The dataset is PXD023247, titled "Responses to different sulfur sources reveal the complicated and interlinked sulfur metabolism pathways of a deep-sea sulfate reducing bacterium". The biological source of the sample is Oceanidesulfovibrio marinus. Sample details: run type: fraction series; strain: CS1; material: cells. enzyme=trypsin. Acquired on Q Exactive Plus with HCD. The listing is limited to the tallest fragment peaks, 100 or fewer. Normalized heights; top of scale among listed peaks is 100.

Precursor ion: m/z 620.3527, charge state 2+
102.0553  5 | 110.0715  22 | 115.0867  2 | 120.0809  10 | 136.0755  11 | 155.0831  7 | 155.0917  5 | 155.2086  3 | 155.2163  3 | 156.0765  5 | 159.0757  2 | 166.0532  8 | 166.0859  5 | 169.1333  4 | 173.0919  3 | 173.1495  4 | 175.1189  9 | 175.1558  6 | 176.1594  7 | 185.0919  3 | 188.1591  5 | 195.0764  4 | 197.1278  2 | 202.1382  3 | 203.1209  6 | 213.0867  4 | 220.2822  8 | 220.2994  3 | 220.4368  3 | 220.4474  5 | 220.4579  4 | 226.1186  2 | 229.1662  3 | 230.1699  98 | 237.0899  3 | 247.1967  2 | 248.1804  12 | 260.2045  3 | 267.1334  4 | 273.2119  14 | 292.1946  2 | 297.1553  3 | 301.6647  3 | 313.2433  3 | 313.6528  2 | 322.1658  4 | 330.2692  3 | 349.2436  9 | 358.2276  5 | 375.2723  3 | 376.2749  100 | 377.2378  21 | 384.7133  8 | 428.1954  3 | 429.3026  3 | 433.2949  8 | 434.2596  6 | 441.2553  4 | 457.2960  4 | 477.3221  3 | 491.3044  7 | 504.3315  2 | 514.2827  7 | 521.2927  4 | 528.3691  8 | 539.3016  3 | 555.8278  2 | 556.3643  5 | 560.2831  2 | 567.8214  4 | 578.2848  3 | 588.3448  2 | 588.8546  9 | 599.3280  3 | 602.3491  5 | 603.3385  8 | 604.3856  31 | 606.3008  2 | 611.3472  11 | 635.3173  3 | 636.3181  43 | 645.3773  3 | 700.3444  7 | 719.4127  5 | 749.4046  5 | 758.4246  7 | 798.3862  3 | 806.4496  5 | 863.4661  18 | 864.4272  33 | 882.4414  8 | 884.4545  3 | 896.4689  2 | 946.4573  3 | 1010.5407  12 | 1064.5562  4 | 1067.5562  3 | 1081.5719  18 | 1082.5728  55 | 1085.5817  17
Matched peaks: y1+ (376.27); y2+ (491.30); y3+ (604.39); y4+ (719.41); y5+ (806.45); y6+ (863.47); b1+ (377.24); b2+ (434.26); b3+ (521.29); b4+ (636.32); b5+ (749.40); b6+ (864.43); a1+ (349.24); precursor-H2O++ (611.35); imm(F) (120.08); intact tag (230.17)
Putative IDs:
* (+229.16)-FGSDLDK(+229.16) (confident, 99%)
Molecular formula: C50[13C]8H92N10[15N]2O17 | Intensity explained: 46% | Source protein: ATP synthase subunit alpha (atpA, A0A6P1ZNI9) | Protein positions: 398-404 | Species: Oceanidesulfovibrio marinus | Observed mass: 1238.691 Da | Termini: one end was not made by the enzyme | Order taken from the database: none